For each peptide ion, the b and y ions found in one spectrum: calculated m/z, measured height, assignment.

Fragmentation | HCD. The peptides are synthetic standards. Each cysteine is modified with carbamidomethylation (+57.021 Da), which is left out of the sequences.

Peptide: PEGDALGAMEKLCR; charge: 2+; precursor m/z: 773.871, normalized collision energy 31
175.119/276 <y(1)>
227.103/324 <b(2)>
284.124/86 <b(3)>
335.150/54 <y(2)>
399.151/531 <b(4)>
448.234/76 <y(3)>
470.188/284 <b(5)>
574.799/51 <y(10)^2>
576.329/163 <y(4)>
583.272/89 <b(6)>
640.294/55 <b(7)>
660.824/262 <y(12)^2>
705.371/181 <y(5)>
725.345/180 <y(13)^2>
836.412/238 <y(6)>
907.449/89 <y(7)>
964.470/999 <y(8)>
1077.554/402 <y(9)>
1148.591/302 <y(10)>
1320.640/304 <y(12)>

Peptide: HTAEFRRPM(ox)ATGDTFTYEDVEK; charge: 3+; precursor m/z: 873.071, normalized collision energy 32
147.113/482 <y(1)>
239.114/137 <b(2)>
276.155/307 <y(2)>
375.224/178 <y(3)>
439.194/83 <b(4)>
490.251/178 <y(4)>
743.846/494 <b(13)^2>
867.904/257 <b(15)^2>
918.428/288 <b(16)^2>
1064.481/170 <b(18)^2>
1090.010/856 <y(18)^2>
1121.995/999 <b(19)^2>
1131.520/156 <y(9)>
1171.529/98 <b(20)^2>
1190.050/177 <y(20)^2>
1236.050/107 <b(21)^2>

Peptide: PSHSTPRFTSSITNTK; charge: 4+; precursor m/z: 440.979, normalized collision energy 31
147.113/189 <y(1)>
185.092/75 <b(2)>
232.129/67 <y(4)^2>
248.160/256 <y(2)>
322.151/90 <b(3)>
362.203/208 <y(3)>
463.251/999 <y(4)>
505.251/86 <b(14)^3>
506.254/236 <b(9)^2>
526.274/44 <y(14)^3>
549.770/255 <b(10)^2>
555.285/91 <y(15)^3>
576.335/161 <y(5)>
593.286/944 <b(11)^2>
626.338/314 <y(11)^2>
663.367/100 <y(6)>

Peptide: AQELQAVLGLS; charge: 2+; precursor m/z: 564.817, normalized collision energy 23
106.050/100 <y(1)>
200.103/172 <b(2)>
219.134/149 <y(2)>
276.155/148 <y(3)>
329.146/99 <b(3)>
389.239/435 <y(4)>
442.230/105 <b(4)>
488.308/91 <y(5)>
559.345/169 <y(6)>
570.288/138 <b(5)>
641.325/175 <b(6)>
687.404/82 <y(7)>
740.394/368 <b(7)>
853.478/200 <b(8)>
910.499/999 <b(9)>
1023.583/97 <b(10)>
1057.589/62 <y(10)>

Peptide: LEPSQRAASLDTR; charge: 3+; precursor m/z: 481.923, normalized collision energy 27
175.119/5 <y(1)>
243.134/147 <b(2)>
252.642/1 <y(4)^2>
276.167/217 <y(2)>
296.158/1 <y(5)^2>
391.194/9 <y(3)>
427.230/1 <b(8)^2>
445.246/2 <y(8)^2>
504.278/4 <y(4)>
509.275/16 <y(9)^2>
552.791/67 <y(10)^2>
584.801/1 <b(11)^2>
591.310/12 <y(5)>
601.318/999 <y(11)^2>
662.347/4 <y(6)>
665.839/34 <y(12)^2>
733.384/3 <y(7)>

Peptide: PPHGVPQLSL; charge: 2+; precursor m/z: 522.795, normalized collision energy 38
110.071/87 <immonium H>
132.102/315 <y(1)>
195.113/19 <b(2)>
219.134/545 <y(2)>
244.634/37 <b(5)^2>
293.161/183 <b(6)^2>
332.172/54 <b(3)>
332.218/11 <y(3)>
357.190/180 <b(7)^2>
389.193/295 <b(4)>
413.732/13 <b(8)^2>
457.248/11 <b(9)^2>
460.277/418 <y(4)>
488.262/999 <b(5)>
557.329/30 <y(5)>
585.314/54 <b(6)>
713.373/476 <b(7)>
826.457/68 <b(8)>
913.489/13 <b(9)>

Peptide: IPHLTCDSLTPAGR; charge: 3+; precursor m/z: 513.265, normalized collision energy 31
175.119/275 <y(1)>
200.619/254 <y(4)^2>
211.144/44 <b(2)>
232.140/30 <y(2)>
251.143/143 <y(5)^2>
303.178/104 <y(3)>
348.203/31 <b(3)>
400.230/999 <y(4)>
419.200/33 <b(7)^2>
501.278/427 <y(5)>
614.362/90 <y(6)>
701.394/44 <y(7)>
837.392/47 <b(7)>
924.424/260 <b(8)>
1037.508/52 <b(9)>